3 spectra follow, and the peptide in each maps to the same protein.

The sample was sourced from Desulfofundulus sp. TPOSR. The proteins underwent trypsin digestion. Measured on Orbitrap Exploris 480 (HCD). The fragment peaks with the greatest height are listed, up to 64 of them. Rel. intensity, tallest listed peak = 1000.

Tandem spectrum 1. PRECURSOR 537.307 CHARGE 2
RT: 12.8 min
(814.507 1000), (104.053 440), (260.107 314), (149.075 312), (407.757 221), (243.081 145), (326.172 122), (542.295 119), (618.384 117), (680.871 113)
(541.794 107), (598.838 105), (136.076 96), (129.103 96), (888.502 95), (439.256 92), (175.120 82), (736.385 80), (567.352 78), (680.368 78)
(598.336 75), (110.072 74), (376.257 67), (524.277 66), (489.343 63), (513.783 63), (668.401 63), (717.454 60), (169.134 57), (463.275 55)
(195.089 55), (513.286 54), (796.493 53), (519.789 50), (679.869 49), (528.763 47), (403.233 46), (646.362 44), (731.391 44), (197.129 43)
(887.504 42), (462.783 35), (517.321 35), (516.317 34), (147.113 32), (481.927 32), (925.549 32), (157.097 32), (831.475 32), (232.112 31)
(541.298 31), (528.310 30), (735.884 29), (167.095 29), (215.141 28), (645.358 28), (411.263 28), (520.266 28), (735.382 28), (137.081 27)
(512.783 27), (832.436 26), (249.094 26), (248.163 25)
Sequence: MQPVEIKTK
Probability correct: 99%
Matched peaks:
(814.507 1000) y_7+, (104.053 440) M immonium, (260.107 314) b_2+, (149.075 312) none, (407.757 221) y_7++, (243.081 145) b_2-NH3+, (326.172 122) internal-PVE, (542.295 119) none, (618.384 117) y_5+, (680.871 113) none
(541.794 107) none, (598.838 105) none, (136.076 96) none, (129.103 96) y_1-H2O+, (888.502 95) none, (439.256 92) internal-PVEI, (175.120 82) none, (736.385 80) none, (567.352 78) internal-PVEIK, (680.368 78) none
(598.336 75) none, (110.072 74) none, (376.257 67) y_3+, (524.277 66) none, (489.343 63) y_4+, (513.783 63) none, (668.401 63) internal-PVEIKT, (717.454 60) y_6+, (169.134 57) internal-PV-CO, (463.275 55) y_8-NH3++
(195.089 55) none, (513.286 54) none, (796.493 53) y_7-H2O+, (519.789 50) none, (679.869 49) none, (528.763 47) none, (403.233 46) none, (646.362 44) none, (731.391 44) none, (197.129 43) internal-PV
(887.504 42) none, (462.783 35) y_8-H2O++, (517.321 35) none, (516.317 34) none, (147.113 32) y_1+, (481.927 32) none, (925.549 32) none, (157.097 32) none, (831.475 32) none, (232.112 31) a_2+
(541.298 31) none, (528.310 30) none, (735.884 29) none, (167.095 29) none, (215.141 28) none, (645.358 28) none, (411.263 28) none, (520.266 28) none, (735.382 28) none, (137.081 27) none
(512.783 27) none, (832.436 26) none, (249.094 26) none, (248.163 25) y_2+
Probable second peptide in the scan: M[Oxidation]TYIGHGGKEIVER, charge 3, m/z 535.94; its peaks: 175.120 = y_1+ | 249.094 = b_2+ | 403.233 = y_3+ | 516.317 = y_4+ | 645.358 = y_5+ | 887.504 = y_8+

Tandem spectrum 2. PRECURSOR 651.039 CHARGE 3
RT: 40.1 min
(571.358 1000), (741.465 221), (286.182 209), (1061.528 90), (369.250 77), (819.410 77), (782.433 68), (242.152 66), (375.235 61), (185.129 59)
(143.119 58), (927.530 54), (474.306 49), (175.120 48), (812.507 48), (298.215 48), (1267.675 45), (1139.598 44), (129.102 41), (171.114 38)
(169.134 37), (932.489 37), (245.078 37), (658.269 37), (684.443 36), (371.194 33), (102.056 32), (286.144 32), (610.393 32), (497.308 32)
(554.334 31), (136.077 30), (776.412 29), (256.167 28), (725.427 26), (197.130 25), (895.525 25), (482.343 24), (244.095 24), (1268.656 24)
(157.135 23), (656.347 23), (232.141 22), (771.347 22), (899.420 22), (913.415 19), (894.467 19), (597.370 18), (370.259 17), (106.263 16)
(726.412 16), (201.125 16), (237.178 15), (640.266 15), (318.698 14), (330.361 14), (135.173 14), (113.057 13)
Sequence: IALALQDGLEDAGIPVTVR
Probability correct: 99%
Matched peaks:
(571.358 1000) y_5+, (741.465 221) y_7+, (286.182 209) y_5++, (1061.528 90) none, (369.250 77) b_4+, (819.410 77) none, (782.433 68) b_8+, (242.152 66) internal-LQ, (375.235 61) y_3+, (185.129 59) b_2+
(143.119 58) internal-GL-CO, (927.530 54) y_9+, (474.306 49) y_4+, (175.120 48) y_1+, (812.507 48) y_8+, (298.215 48) b_3+, (1267.675 45) b_13+, (1139.598 44) b_11+, (129.102 41) none, (171.114 38) internal-GL
(169.134 37) internal-PV-CO, (932.489 37) none, (245.078 37) internal-ED, (658.269 37) none, (684.443 36) y_6+, (371.194 33) none, (102.056 32) E immonium, (286.144 32) internal-DGL, (610.393 32) b_6+, (497.308 32) none
(554.334 31) y_5-NH3+, (136.077 30) none, (776.412 29) none, (256.167 28) internal-ALA, (725.427 26) b_7+, (197.130 25) internal-PV, (895.525 25) b_9+, (482.343 24) b_5+, (244.095 24) internal-QD, (1268.656 24) none
(157.135 23) a_2+, (656.347 23) none, (232.141 22) none, (771.347 22) none, (899.420 22) none, (913.415 19) none, (894.467 19) none, (597.370 18) none, (370.259 17) none, (106.263 16) none
(726.412 16) none, (201.125 16) internal-VT, (237.178 15) none, (640.266 15) none, (318.698 14) none, (330.361 14) none, (135.173 14) none, (113.057 13) none

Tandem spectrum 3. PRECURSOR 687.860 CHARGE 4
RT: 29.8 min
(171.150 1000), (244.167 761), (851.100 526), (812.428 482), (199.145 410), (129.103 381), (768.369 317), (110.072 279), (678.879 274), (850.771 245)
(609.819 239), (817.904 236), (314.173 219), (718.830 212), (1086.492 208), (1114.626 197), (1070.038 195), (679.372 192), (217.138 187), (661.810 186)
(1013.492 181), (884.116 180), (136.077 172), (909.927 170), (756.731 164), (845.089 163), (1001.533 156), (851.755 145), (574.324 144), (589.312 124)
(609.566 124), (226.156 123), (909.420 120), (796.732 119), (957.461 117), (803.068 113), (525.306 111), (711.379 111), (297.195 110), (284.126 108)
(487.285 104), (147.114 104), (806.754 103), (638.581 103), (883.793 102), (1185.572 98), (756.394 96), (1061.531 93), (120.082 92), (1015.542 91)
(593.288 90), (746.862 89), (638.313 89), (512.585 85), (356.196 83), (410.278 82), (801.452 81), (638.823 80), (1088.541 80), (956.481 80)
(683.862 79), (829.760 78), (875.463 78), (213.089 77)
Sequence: VVDPAKIDYLVVNHVEMDHSGSVPK
Probability correct: 99%
Matched peaks:
(171.150 1000) a_2+, (244.167 761) y_2+, (851.100 526) y_23+++ iso1, (812.428 482) y_22+++, (199.145 410) b_2+, (129.103 381) y_1-H2O+, (768.369 317) y_14++, (110.072 279) H immonium, (678.879 274) none, (850.771 245) y_23+++
(609.819 239) y_22++++ iso1, (817.904 236) y_15++, (314.173 219) b_3+, (718.830 212) y_13++, (1086.492 208) y_10+, (1114.626 197) b_10+, (1070.038 195) y_19++, (679.372 192) none, (217.138 187) none, (661.810 186) y_12++
(1013.492 181) y_18++, (884.116 180) none, (136.077 172) Y immonium, (909.927 170) none, (756.731 164) y_20+++ iso1, (845.089 163) none, (1001.533 156) b_9+, (851.755 145) none, (574.324 144) y_6+, (589.312 124) none
(609.566 124) y_22++++, (226.156 123) y_2-H2O+, (909.420 120) none, (796.732 119) none, (957.461 117) y_9+, (803.068 113) none, (525.306 111) internal-PAKID, (711.379 111) y_7+, (297.195 110) internal-PAK, (284.126 108) internal-DPA
(487.285 104) y_5+, (147.114 104) y_1+, (806.754 103) none, (638.581 103) none, (883.793 102) y_24+++, (1185.572 98) y_11+, (756.394 96) y_20+++, (1061.531 93) y_19-NH3++, (120.082 92) none, (1015.542 91) none
(593.288 90) y_11++, (746.862 89) none, (638.313 89) none, (512.585 85) y_14+++, (356.196 83) y_7++, (410.278 82) internal-PAKI, (801.452 81) none, (638.823 80) none, (1088.541 80) none, (956.481 80) none
(683.862 79) none, (829.760 78) none, (875.463 78) none, (213.089 77) internal-DP

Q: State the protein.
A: Flavorubredoxin (SAMN02745219_01640, A0A1M6G5M6, Desulfofundulus thermosubterraneus).

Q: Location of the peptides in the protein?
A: MQPVEIKTK (1-9), VVDPAKIDYLVVNHVEMDHSGSVPK (65-89), IALALQDGLEDAGIPVTVR (263-281).

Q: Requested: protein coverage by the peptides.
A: 53 of 390 residues covered (14%).